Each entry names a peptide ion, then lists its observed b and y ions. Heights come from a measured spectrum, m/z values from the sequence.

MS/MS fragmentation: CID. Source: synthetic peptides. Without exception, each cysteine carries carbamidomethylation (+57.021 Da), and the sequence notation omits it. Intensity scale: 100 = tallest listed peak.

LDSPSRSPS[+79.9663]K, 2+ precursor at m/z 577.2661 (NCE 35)
229.118 3 b2
314.111 4 y2
316.150 5 b3
371.168 13 y6(2+)
411.164 11 y3
413.203 2 b4
419.695 7 y7(2+)
420.714 7 b8(2+)
463.211 100 y8(2+)
498.196 9 y4
500.235 2 b5
504.213 2 b9(2+)
520.724 7 y9(2+)
654.297 1 y5
656.336 7 b6
741.329 5 y6
743.368 20 b7
838.382 7 y7
840.421 4 b8
925.414 3 y8
1007.419 2 b9

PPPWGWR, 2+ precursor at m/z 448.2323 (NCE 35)
195.113 4 b2
351.180 38 y5(2+)
399.706 100 y6(2+)
418.220 5 y3
604.299 4 y4
701.352 29 y5
721.346 1 b6
798.405 7 y6

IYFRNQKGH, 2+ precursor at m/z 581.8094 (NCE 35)
213.098 34 y2
235.130 1 y4(2+)
277.155 9 b2
290.666 1 b4(2+)
292.151 2 y5(2+)
341.193 5 y3
347.687 1 b5(2+)
370.202 4 y6(2+)
411.716 1 b6(2+)
424.223 1 b3
443.736 30 y7(2+)
469.252 5 y4
475.764 2 b7(2+)
504.275 21 b8(2+)
525.267 41 y8(2+)
694.367 5 b5
739.396 10 y6
822.426 21 b6
886.464 31 y7
950.521 100 b7
1007.542 53 b8
1049.528 2 y8

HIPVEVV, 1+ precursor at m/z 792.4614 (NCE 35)
251.150 3 b2
346.197 3 y3
447.271 2 b4
542.318 100 y5
576.314 7 b5
655.403 5 y6
675.382 27 b6

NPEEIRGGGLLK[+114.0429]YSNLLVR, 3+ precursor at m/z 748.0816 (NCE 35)
274.187 5 y2
341.146 6 b3
370.190 4 b6(2+)
387.271 11 y3
398.701 1 b7(2+)
427.212 1 b8(2+)
432.751 3 y7(2+)
455.723 4 b9(2+)
470.188 8 b4
500.355 43 y4
512.265 10 b10(2+)
553.819 34 y8(2+)
568.807 8 b11(2+)
583.272 6 b5
610.362 30 y9(2+)
614.398 15 y5
666.904 14 y10(2+)
689.875 31 b12(2+)
695.414 8 y11(2+)
701.430 61 y6
723.925 8 y12(2+)
739.373 23 b6
752.436 1 y13(2+)
771.407 15 b13(2+)
796.395 9 b7
814.923 6 b14(2+)
830.486 19 y14(2+)
853.416 10 b8
864.494 100 y7
871.945 8 b15(2+)
887.028 25 y15(2+)
910.438 11 b9
928.487 16 b16(2+)
951.550 58 y16(2+)
985.029 5 b17(2+)
1016.071 10 y17(2+)
1023.522 25 b10
1034.563 16 b18(2+)
1064.597 12 y18(2+)
1106.632 18 y8
1136.606 26 b11
1219.716 3 y9

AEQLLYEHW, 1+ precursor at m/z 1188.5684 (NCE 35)
342.156 7 y2
442.230 3 b4
471.199 8 y3
555.314 3 b5
634.262 13 y4
718.377 6 b6
747.346 8 y5
847.420 13 b7
860.430 6 y6
984.479 100 b8
988.489 7 y7

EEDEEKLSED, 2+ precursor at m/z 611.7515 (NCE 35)
259.092 16 b2
263.087 18 y2
296.153 3 y5(2+)
350.119 29 y3
360.674 3 y6(2+)
374.119 27 b3
425.195 6 y7(2+)
437.195 8 b7(2+)
463.203 35 y4
480.711 6 b8(2+)
482.709 19 y8(2+)
503.162 8 b4
545.233 85 b9(2+)
547.230 24 y9(2+)
591.298 100 y5
632.205 6 b5
720.341 53 y6
760.300 10 b6
849.384 19 y7
873.384 19 b7
960.416 27 b8
964.411 24 y8
1089.458 5 b9
1093.453 3 y9

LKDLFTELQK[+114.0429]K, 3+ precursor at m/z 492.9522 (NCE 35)
147.113 2 y1
242.186 16 b2
259.158 8 y3(2+)
309.186 1 b5(2+)
315.700 42 y4(2+)
357.213 7 b3
359.710 11 b6(2+)
380.222 9 y5(2+)
389.251 46 y2
424.232 29 b7(2+)
430.745 47 y6(2+)
470.297 13 b4
480.774 44 b8(2+)
504.280 19 y7(2+)
517.309 100 y3
544.803 11 b9(2+)
560.822 6 y8(2+)
617.366 25 b5
618.335 94 y9(2+)
630.393 75 y4
665.872 25 b10(2+)
682.383 74 y10(2+)
718.413 16 b6
759.436 24 y5
847.456 41 b7
860.484 7 y6
960.540 6 b8

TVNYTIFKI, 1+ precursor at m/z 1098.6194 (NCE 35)
315.166 9 b3
407.265 38 y3
478.230 38 b4
520.349 44 y4
579.277 44 b5
621.397 74 y5
692.361 91 b6
784.460 41 y6
839.430 94 b7
898.503 100 y7
967.525 56 b8

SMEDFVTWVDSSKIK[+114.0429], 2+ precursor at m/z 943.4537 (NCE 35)
348.122 4 b3
374.240 27 y2
445.751 4 y7(2+)
463.149 10 b4
502.335 16 y3
538.790 2 y8(2+)
589.367 15 y4
610.218 11 b5
638.848 2 y10(2+)
676.399 39 y5
709.286 19 b6
712.383 6 y11(2+)
756.837 4 b13(2+)
769.896 5 y12(2+)
791.426 100 y6
810.334 18 b7
813.379 5 b14(2+)
834.417 12 y13(2+)
890.494 82 y7
899.938 10 y14(2+)
996.413 17 b8
1076.573 61 y8
1095.482 19 b9
1177.621 98 y9
1210.509 10 b10
1276.690 23 y10
1297.541 4 b11
1384.573 5 b12
1423.758 7 y11
1512.667 11 b13
1538.785 3 y12
1625.752 45 b14

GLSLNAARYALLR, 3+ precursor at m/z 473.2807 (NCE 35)
171.113 5 b2
258.145 1 b3
288.203 3 y2
392.227 5 b8(2+)
396.248 2 y6(2+)
401.287 10 y3
431.767 3 y7(2+)
467.285 39 y8(2+)
509.277 14 b10(2+)
524.307 20 y9(2+)
565.819 3 b11(2+)
580.849 5 y10(2+)
624.365 100 y11(2+)
635.388 4 y5

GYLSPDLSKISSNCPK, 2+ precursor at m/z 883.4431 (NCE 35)
334.176 6 b3
404.196 5 y3
421.208 9 b4
481.253 1 b9(2+)
510.761 1 y9(2+)
518.261 5 b5
537.795 2 b10(2+)
567.303 8 y10(2+)
605.271 20 y5
624.827 2 b12(2+)
633.288 5 b6
673.343 100 y12(2+)
681.849 12 b13(2+)
692.303 39 y6
716.859 66 y13(2+)
746.372 7 b7
761.864 7 b14(2+)
773.401 31 y14(2+)
805.387 35 y7
810.390 6 b15(2+)
833.404 8 b8
854.932 15 y15(2+)
933.482 18 y8
961.499 4 b9
1020.514 38 y9
1074.583 19 b10
1133.598 18 y10
1161.615 5 b11
1248.625 6 y11
1345.678 70 y12
1362.690 4 b13
1432.710 12 y13
1522.721 9 b14
1619.773 8 b15